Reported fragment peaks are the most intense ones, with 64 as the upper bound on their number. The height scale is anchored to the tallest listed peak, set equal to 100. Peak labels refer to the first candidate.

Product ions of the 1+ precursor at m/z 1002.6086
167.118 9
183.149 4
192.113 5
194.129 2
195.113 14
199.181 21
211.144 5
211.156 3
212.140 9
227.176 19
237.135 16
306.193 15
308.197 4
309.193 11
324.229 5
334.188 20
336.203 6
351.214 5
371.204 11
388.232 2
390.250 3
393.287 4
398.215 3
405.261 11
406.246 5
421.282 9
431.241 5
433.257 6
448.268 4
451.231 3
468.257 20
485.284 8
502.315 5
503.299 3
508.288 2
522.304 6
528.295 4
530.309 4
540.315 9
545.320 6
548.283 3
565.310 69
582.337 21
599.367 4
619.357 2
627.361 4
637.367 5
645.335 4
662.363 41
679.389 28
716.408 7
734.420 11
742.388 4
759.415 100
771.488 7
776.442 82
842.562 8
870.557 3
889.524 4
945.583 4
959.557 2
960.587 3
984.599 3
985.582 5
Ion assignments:
  388.23 y4
  485.28 y5
  582.34 y6
  679.39 y7
  776.44 y8
  889.52 y9
  227.18 b2
  324.23 b3
  421.28 b4
  771.49 b7
  870.56 b8
  468.26 y5-NH3
  565.31 y6-NH3
  662.36 y7-NH3
  759.42 y8-NH3
  199.18 a2
  393.29 a4
  842.56 a8
  984.60 precursor-H2O
  985.58 precursor-NH3
  167.12 int PP-CO
  183.15 int LP-CO
  195.11 int PP
  211.14 int LP
  308.20 int LPP
  351.21 int PPR
  448.27 int PPPR
  545.32 int PPPPR
Assignment: LLPPPPRVGG
Confidence: 99%
Elemental formula: C47H79N13O11; Precursor error: -0.9 ppm; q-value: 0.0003; Protein match: Integrin alpha-5 (ITGA5, P08648); Observed mass: 1001.601 Da; Stretches of unproven order: none

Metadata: Species: Homo sapiens. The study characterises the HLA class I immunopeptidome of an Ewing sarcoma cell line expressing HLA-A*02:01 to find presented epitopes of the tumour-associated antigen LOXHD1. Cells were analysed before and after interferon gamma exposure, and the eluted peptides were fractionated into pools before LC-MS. HLA-I complexes from SK-N-MC/HLA-A*02:01 cells were immunoprecipitated (bb7.2 then w6/32) and acid-eluted. Peptides were fractionated on monolithic C18 RP-HPLC into pools, then analysed label-free on an Orbitrap Fusion. The experiment did not involve protease digestion of the sample. What were the spectra measured on? Orbitrap Fusion.